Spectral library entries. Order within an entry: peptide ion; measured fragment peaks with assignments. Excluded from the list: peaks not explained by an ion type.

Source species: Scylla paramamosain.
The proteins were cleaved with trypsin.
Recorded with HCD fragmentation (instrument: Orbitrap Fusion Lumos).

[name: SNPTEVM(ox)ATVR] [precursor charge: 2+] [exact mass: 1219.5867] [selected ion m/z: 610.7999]
#ProductMz	Relative	Ion
102.06	17	imm E
158.09	17	y1-NH3
175.12	99	y1
185.06	17	b2-NH3
202.08	38	b2
375.23	18	y3
446.27	27	y4
529.31	44	y5-CH4SO
593.31	26	y5
628.38	66	y6-CH4SO
692.38	33	y6
757.42	87	y7-CH4SO
821.42	42	y7
858.47	98	y8-CH4SO
922.47	60	y8
955.52	100	y9-CH4SO
1019.52	22	y9
Reliability: confident

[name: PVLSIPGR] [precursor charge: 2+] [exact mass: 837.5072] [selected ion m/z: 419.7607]
#ProductMz	Relative	Ion
158.09	10	y1-NH3
169.13	100	a2
175.12	41	y1
197.13	34	b2
312.17	67	y3-NH3
329.19	39	y3
442.28	11	y4
529.31	46	y5
624.38	7	y6-H2O
642.39	99	y6
741.46	37	y7
Reliability: confident